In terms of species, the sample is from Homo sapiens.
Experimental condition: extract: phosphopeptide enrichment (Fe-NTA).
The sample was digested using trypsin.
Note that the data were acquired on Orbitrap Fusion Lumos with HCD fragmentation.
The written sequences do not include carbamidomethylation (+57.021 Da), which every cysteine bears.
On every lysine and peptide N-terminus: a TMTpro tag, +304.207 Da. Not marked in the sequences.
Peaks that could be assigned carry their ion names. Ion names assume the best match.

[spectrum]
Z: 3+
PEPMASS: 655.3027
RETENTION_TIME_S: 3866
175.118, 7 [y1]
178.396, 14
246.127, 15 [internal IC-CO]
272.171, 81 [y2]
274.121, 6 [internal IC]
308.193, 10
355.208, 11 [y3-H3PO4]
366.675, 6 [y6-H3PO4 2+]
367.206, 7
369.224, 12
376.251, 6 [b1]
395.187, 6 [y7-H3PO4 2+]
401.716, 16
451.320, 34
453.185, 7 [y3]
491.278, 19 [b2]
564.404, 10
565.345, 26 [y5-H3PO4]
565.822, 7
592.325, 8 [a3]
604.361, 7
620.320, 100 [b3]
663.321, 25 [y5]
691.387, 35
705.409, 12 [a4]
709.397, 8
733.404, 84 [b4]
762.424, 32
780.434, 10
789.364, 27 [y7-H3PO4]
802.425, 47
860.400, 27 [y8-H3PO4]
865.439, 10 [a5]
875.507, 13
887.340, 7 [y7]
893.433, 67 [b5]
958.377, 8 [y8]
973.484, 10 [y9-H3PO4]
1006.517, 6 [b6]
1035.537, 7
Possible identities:
* ADEICIAGS[Phospho]PLT[Phospho]PR [very strong, 99%]
Chemical formula: C71[13C]7H133N19[15N]2O31P2S; Explained intensity: 68%; Backbone bonds with an ion: 11 of 13; Taxon: Homo sapiens